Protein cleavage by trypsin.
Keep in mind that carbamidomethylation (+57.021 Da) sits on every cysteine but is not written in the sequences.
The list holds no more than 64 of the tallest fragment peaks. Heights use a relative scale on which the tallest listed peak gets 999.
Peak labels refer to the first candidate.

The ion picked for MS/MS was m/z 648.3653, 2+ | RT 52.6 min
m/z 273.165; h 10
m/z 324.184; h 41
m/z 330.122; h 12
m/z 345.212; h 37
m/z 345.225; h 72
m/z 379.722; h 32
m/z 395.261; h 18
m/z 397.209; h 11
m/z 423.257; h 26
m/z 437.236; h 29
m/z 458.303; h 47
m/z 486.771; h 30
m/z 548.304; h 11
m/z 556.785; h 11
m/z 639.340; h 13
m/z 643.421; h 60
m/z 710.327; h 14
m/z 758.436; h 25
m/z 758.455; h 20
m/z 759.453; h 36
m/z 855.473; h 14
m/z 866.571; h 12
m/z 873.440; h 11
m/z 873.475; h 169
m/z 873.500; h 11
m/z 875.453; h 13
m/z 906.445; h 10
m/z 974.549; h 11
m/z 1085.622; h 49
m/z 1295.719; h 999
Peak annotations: 345.225 -> y3 +GLR | 458.303 -> y4 +L | 643.421 -> y6 +GK | 758.455 -> y7 +D | 379.722 -> y7 2+ | 873.475 -> y8 +D | 437.236 -> y8 2+ | 486.771 -> y9 2+ +V | 1085.622 -> y10 +L | 324.184 -> b3 +[Gln->pyro-Glu]-QVL | 423.257 -> b4 +V | 710.327 -> b7 +DDG | 855.473 -> y8-H2O | 395.261 -> a4 | 1295.719 -> prec
Suggested sequence: [Gln->pyro-Glu]-QVLVDDGKLGLR (confident)
Theoretical neutral mass: 1294.7245 Da; Precursor mass error: -6.5 ppm